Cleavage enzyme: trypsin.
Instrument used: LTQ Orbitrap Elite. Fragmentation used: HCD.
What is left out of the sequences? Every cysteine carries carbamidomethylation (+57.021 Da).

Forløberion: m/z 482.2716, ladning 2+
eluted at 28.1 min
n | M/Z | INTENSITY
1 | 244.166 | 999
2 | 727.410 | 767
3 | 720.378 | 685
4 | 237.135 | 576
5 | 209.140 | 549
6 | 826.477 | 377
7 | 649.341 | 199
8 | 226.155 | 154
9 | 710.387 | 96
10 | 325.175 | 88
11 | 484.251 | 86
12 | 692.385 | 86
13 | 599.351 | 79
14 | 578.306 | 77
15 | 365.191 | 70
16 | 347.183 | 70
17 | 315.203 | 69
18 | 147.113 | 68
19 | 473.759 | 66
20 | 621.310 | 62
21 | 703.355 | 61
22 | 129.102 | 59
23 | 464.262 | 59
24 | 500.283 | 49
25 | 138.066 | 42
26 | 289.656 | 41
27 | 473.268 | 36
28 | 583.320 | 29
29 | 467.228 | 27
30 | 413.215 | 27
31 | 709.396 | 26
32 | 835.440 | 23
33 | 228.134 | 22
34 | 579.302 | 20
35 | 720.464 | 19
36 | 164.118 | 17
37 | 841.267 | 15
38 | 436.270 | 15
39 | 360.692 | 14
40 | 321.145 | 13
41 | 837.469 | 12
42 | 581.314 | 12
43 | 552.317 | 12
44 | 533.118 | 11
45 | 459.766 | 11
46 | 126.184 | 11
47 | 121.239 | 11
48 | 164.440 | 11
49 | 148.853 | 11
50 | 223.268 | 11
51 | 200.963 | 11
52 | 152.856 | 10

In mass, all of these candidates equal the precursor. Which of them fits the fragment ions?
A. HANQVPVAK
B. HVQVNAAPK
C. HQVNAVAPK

Chosen: B (HVQVNAAPK). In terms of matched b and y ions, the counts are 2 for A, 16 for B and 10 for C.

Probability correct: 99%
Annotation:
147.113 → y1
244.166 → y2
315.203 → y3
500.283 → y5
599.351 → y6
727.410 → y7
826.477 → y8
237.135 → b2
365.191 → b3
464.262 → b4
578.306 → b5
289.656 → b5^2
649.341 → b6
325.175 → b6^2
720.378 → b7
360.692 → b7^2
129.102 → y1-H2O
226.155 → y2-H2O
710.387 → y7-NH3
347.183 → b3-H2O
703.355 → b7-NH3
209.140 → a2
436.270 → a4
692.385 → a7
473.268 → p-H2O^2
473.759 → p-NH3^2
228.134 → int VQ
413.215 → int QVNA